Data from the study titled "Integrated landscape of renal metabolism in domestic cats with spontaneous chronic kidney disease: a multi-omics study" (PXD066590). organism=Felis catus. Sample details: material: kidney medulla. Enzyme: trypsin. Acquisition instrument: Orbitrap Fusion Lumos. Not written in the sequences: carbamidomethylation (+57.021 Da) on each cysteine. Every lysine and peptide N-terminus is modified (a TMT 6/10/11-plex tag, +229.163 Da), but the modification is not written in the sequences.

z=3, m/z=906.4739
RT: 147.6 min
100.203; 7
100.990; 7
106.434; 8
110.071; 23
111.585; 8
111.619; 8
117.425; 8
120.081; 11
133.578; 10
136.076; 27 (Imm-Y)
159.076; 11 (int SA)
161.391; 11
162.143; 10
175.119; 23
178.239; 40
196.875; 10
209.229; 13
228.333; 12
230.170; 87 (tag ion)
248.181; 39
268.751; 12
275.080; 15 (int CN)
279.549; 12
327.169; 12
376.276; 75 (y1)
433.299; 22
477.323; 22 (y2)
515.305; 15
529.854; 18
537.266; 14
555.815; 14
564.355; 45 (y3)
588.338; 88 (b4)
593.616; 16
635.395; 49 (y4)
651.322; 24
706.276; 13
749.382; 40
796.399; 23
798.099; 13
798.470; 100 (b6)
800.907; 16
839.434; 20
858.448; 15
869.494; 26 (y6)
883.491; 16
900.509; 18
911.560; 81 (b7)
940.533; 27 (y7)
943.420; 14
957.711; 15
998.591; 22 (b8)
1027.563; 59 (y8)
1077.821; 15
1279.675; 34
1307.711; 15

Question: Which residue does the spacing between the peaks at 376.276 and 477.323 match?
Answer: Difference 101.047, in line with threonine (T) (residue mass 101.048).

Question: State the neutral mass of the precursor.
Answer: That works out to 2716.400 Da: (m/z − 1.00728) × 3.

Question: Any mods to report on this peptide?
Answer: Nope.

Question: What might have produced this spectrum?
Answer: VAGMPLISSTCNMVSAAYASTK 99%

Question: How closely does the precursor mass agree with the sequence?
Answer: Compared with the calculated m/z (906.4741), the error amounts to -0.2 ppm.